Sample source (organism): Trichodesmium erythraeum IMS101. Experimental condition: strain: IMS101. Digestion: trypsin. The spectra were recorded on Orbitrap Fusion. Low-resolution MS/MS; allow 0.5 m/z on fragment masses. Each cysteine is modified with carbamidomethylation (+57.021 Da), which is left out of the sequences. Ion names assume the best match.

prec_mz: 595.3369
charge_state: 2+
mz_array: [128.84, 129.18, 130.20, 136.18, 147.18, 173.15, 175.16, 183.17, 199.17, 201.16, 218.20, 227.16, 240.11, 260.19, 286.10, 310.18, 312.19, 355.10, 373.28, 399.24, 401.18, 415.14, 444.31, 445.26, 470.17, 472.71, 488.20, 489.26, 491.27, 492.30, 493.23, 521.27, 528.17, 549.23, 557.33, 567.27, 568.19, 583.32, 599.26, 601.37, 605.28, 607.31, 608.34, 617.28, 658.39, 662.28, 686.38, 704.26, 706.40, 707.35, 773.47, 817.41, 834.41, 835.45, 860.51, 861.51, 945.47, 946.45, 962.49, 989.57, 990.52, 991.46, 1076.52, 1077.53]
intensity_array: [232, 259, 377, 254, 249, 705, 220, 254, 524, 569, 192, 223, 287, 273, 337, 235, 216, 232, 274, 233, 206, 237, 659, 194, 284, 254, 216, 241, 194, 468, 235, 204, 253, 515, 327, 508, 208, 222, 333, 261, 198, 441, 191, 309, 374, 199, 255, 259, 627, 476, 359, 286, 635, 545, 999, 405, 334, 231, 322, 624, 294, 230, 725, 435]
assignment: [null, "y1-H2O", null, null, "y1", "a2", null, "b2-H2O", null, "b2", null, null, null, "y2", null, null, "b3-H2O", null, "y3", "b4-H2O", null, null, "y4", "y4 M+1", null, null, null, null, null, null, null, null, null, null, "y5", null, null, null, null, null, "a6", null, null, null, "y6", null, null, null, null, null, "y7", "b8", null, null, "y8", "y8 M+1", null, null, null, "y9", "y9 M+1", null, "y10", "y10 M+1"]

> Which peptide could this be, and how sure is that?
1. LSESDTIALLK (confidence 0.99)

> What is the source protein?
Serine/threonine protein kinase (Tery_0463, Q119A3), residues 113 to 123; number of other genes with the same peptide: 5.